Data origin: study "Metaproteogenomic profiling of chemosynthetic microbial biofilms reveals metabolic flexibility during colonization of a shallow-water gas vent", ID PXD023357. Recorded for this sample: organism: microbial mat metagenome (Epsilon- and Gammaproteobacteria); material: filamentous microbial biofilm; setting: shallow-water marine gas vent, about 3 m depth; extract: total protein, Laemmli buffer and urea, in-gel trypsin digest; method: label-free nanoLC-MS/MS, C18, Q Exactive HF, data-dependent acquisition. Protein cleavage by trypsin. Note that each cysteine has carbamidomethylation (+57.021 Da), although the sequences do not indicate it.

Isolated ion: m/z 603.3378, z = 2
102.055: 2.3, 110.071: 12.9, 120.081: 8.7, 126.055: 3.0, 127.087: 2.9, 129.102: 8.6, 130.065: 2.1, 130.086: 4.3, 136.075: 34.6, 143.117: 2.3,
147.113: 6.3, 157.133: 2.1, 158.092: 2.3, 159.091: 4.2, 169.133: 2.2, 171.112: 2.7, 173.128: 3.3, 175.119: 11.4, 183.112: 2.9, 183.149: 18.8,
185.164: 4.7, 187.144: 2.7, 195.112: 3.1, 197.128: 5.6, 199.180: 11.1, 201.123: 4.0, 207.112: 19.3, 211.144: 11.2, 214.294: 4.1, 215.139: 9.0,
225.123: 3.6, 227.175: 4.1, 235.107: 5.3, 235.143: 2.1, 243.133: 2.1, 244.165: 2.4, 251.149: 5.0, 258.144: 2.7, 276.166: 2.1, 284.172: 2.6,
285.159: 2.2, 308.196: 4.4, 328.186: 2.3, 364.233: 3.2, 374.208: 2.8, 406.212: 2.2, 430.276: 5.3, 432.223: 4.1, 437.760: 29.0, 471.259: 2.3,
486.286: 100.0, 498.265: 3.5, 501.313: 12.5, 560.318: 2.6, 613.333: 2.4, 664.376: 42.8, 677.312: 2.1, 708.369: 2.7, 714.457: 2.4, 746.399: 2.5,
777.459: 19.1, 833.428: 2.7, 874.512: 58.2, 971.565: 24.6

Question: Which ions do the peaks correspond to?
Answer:
175.119 y1 +R
430.276 y4 +ALA
501.313 y5 +A
664.376 y6 +Y
777.459 y7 +I
874.512 y8 +P
437.760 y8^2
971.565 y9 +P
486.286 y9^2
235.107 b2 +AY
158.092 y1-NH3
207.112 a2
183.149 int(PI-CO)
195.112 int(PP)
211.144 int(PI)
308.196 int(PPI)
374.208 int(PIY)
471.259 int(YPPI)
613.333 int(PPIYAA)
136.075 immonium Y

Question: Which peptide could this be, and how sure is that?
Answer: AYPPIYAALAR [very high, 99%]

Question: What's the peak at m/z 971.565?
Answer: Ion y9 is the peak at m/z 971.565: the last 9 residues (PPIYAALAR), charge 1+.

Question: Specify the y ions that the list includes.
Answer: y1, y4, y5, y6, y7, y8 and y9.

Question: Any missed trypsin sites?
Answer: Missed sites: 0.

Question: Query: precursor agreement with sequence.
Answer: The theoretical m/z is 603.3375, which gives an error of +0.5 ppm.